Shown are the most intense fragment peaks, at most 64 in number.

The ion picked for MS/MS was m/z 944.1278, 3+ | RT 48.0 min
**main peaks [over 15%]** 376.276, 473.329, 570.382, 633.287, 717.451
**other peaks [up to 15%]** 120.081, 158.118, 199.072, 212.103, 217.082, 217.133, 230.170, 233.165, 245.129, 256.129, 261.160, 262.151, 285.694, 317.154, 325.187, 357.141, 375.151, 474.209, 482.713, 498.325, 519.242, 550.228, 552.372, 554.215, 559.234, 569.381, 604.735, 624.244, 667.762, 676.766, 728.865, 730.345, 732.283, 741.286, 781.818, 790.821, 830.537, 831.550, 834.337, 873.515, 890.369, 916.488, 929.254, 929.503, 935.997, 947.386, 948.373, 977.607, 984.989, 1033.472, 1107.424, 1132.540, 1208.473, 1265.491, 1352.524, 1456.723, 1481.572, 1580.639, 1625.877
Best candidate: [TMT6plex]-EC[Carbamidomethyl]NPC[Carbamidomethyl]GC[Carbamidomethyl]TGSEVSSVFIFPPK[TMT6plex] (0.99)
PTMs: a TMT 6/10/11-plex tag on the N-terminus, carbamidomethylation on C2, carbamidomethylation on C5, carbamidomethylation on C7 and a TMT 6/10/11-plex tag on K21
Elemental formula: C117[13C]8H194N28[15N]2O38S3
Mass error: +2.6 ppm
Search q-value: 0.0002
Fragment annotation: 120.081 [F immonium], 199.072 [int. SE-18], 212.103 [int. NP], 217.082 [int. SE], 217.133 [int. FP-28], 230.170 [cleaved tag], 233.165 [int. FI-28], 245.129 [int. FP], 261.160 [int. FI], 285.694 [y3^2], 375.151 [int. TGSE], 376.276 [y1], 473.329 [y2], 519.242 [b2], 552.372 [y3-18], 570.382 [y3], 633.287 [b3], 717.451 [y4], 730.345 [b4], 830.537 [y5], 890.369 [b5], 947.386 [b6], 977.607 [y6], 1107.424 [b7], 1208.473 [b8], 1265.491 [b9], 1352.524 [b10], 1481.572 [b11], 1580.639 [b12]

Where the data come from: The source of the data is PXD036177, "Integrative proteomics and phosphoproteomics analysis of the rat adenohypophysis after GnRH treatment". Material from Rattus norvegicus was analysed. Conditions of this sample: material: adenohypophysis; multiplexed conditions: negative control and GnRH (gonadorelin) treated. The protease used was trypsin. The spectra come from Q Exactive HF, and fragmentation was by HCD.